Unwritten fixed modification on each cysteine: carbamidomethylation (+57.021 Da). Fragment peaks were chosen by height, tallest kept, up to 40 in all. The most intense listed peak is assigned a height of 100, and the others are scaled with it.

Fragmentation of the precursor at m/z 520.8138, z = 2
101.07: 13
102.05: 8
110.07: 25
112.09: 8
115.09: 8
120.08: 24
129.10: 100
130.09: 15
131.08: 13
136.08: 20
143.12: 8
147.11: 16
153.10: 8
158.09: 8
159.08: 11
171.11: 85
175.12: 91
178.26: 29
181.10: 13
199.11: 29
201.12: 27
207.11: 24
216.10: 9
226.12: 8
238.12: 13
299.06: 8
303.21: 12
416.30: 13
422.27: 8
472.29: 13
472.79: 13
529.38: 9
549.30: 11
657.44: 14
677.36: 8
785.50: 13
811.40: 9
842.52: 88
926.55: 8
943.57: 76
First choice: PTGGAQLLKR
P(correct): 99%
Modified residues: none; Molecular formula: C45H81N15O13; Calculated monoisotopic mass: 1039.6138 Da; Bond coverage: 8 of 9; Protein: Ribosomal RNA processing protein 1 homolog B (RRP1B, Q14684); Termini: one end was not made by the enzyme; Residues whose order the peaks leave open: G4-A5
Marked peaks: 101.07 imm(Q) | 112.09 imm(R-NH3) | 131.08 internal-TG-CO | 158.09 y1-NH3 | 159.08 internal-TG | 171.11 a2 | 175.12 y1 | 181.10 b2-H2O | 199.11 b2 | 216.10 internal-TGG | 238.12 b3-H2O | 303.21 y2 | 416.30 y3 | 472.29 y9++ | 472.79 y9++ M+1 | 529.38 y4 | 657.44 y5 | 785.50 y7 | 842.52 y8 | 926.55 y9-NH3 | 943.57 y9

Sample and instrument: organism=Homo sapiens. The study repurposes the cardiac glycoside Lanatoside C (Lac) as an inhibitor of the FOXP3/RUNX1 complex in regulatory T cells. Lac causes proteasomal degradation of RUNX1. To find the E3 ligase responsible, HEK293T cells expressing tagged RUNX1 were treated with MG132 and Lac, and RUNX1 immunoprecipitates (with IgG control) were analysed by IP-MS in three biological replicates. Recorded for this sample: strain: HEK293T expressing RUNX1-Clu-Myc; genotype: overexpression of RUNX1-Clu-Myc; treatment: MG132 then Lanatoside C; dose: MG132 5 µM; time: MG132 1 h, then Lanatoside C 6 h. Proteins were cut into peptides with trypsin. Fragment spectra were generated by HCD and measured on Orbitrap Fusion Lumos.